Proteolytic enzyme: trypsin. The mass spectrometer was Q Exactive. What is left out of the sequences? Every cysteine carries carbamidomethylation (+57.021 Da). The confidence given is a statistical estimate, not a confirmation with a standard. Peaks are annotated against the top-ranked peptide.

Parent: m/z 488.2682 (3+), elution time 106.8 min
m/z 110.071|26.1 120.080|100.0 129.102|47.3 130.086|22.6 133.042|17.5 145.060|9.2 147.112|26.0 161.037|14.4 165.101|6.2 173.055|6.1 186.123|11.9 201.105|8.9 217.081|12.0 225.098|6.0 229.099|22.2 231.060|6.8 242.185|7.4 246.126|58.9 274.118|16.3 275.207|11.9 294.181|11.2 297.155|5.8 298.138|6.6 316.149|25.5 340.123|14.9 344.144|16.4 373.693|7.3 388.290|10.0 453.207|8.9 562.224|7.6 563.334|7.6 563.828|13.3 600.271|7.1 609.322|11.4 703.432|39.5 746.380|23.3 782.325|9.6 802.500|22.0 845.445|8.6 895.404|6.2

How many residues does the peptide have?
Residues: 13.

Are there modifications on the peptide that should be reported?
No reportable modification.

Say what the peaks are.
  120.08 imm(F)
  129.10 y1-H2O
  130.09 y1-NH3
  145.06 a2
  147.11 y1
  173.06 b2
  275.21 y2
  298.14 internal-VSE-H2O
  316.15 internal-VSE
  388.29 y3
  562.22 b5
  563.33 y10-H2O²⁺
  563.83 y10-NH3²⁺
  703.43 y6
  802.50 y7

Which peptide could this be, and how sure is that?
DGFQNVVSEVLKK
How sure: very strong
Alternatives: none found

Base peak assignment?
At m/z 120.080: imm(F), corresponding to the immonium ion of phenylalanine.

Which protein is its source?
CD9 (MEDL_8463, A0A8S3QAL5), residues 45 to 57.

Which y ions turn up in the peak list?
y1, y2, y3, y6 and y7.

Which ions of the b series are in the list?
b2 and b5.